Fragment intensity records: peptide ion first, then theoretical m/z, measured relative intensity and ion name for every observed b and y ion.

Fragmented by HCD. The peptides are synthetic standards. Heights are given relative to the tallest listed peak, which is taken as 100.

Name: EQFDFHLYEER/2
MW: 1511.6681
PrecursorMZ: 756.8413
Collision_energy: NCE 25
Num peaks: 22
175.119 31 y1
258.108 75 b2
304.162 75 y2
405.177 12 b3
423.709 19 y6++
433.204 31 y3
497.243 31 y7++
520.204 12 b4
554.757 19 y8++
596.267 94 y4
628.291 100 y9++
667.272 12 b5
692.320 31 y10++
709.352 88 y5
804.331 31 b6
846.410 100 y6
917.415 25 b7
993.479 50 y7
1080.479 12 b8
1108.506 50 y8
1209.521 19 b9
1255.574 69 y9

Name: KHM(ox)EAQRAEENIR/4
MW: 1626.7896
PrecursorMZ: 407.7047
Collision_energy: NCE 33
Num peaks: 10
175.119 85 y1
266.161 12 b2
288.203 55 y2
402.246 69 y3
444.238 21 y7++
508.268 100 y8++
531.289 23 y4
543.786 77 y9++
608.307 30 y10++
731.368 14 y6

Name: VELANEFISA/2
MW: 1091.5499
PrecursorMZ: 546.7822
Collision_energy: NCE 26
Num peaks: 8
177.087 100 y2
229.118 19 b2
290.171 6 y3
342.202 4 b3
437.239 3 y4
656.325 24 b6
803.393 34 b7
916.477 9 b8

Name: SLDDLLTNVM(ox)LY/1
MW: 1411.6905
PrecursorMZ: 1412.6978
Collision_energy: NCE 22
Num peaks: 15
442.201 7 y3
541.269 3 y4
544.261 4 b5
655.312 18 y5
657.345 9 b6
756.360 46 y6
758.393 16 b7
869.444 17 y7
872.436 18 b8
971.504 100 b9
982.528 4 y8
1097.555 2 y9
1118.540 45 b10
1212.582 3 y10
1231.624 60 b11